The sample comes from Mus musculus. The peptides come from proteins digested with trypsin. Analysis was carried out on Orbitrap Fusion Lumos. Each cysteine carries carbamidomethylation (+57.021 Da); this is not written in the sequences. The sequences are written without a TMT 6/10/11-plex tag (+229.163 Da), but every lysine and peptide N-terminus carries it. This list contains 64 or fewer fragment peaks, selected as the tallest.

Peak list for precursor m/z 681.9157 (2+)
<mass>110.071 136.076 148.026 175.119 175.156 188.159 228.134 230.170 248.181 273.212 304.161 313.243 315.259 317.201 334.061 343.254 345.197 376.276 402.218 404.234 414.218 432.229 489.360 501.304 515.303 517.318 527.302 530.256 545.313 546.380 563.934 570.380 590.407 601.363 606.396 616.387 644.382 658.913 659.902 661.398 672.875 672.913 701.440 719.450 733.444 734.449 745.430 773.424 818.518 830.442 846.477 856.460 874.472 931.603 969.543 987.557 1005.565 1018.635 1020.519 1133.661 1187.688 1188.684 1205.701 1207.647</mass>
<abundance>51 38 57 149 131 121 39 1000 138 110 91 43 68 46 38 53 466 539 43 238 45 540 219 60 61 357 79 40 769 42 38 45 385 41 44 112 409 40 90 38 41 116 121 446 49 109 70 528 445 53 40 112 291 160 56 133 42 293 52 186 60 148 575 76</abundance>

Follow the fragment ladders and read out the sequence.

Neutral mass 1361.817 Da (precursor m/z 681.9157, 2+).

For the y series, read from the C-terminus and start from water plus a proton (19.018):
y1 376.276: +357.258 = K(+229.16)
y2 489.360: +113.084 = L/I
y3 590.407: +101.047 = T
y4 719.450: +129.043 = E
y5 818.518: +99.068 = V
y6 931.603: +113.085 = L/I
y7 1018.635: +87.032 = S
Delta mass, final y ion to intact peptide (MH+): 344.19 = D with the terminal +229.16

From a start of one proton (1.007), the b ions read from the N-terminal end:
b1 345.197: +344.190 = D with the terminal +229.16
b2 432.229: +87.032 = S
b3 545.313: +113.084 = L/I
b4 644.382: +99.069 = V
b5 773.424: +129.042 = E
b6 874.472: +101.048 = T
b7 987.557: +113.085 = L/I
Last b ion to MH+ minus water: 357.26 = K(+229.16)

The sequence assigned to this spectrum is DSIVETLK, and its computed mass is 1361.817 Da. The masses do not tell L from I, so that choice is not read from the ladders.

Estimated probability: 0.99
Annotation: 230.17 [tag ion], 317.20 [a(1)], 345.20 [b(1)], 376.28 [y(1)], 404.23 [a(2)], 414.22 [b(2)-H2O], 432.23 [b(2)], 489.36 [y(2)], 501.30 [y(7)-NH3²⁺], 517.32 [a(3)], 527.30 [b(3)-H2O], 545.31 [b(3)], 590.41 [y(3)], 616.39 [a(4)], 644.38 [b(4)], 672.91 [precursor-H2O²⁺], 701.44 [y(4)-H2O], 719.45 [y(4)], 745.43 [a(5)], 773.42 [b(5)], 818.52 [y(5)], 846.48 [a(6)], 856.46 [b(6)-H2O], 874.47 [b(6)], 931.60 [y(6)], 969.54 [b(7)-H2O], 987.56 [b(7)], 1018.64 [y(7)]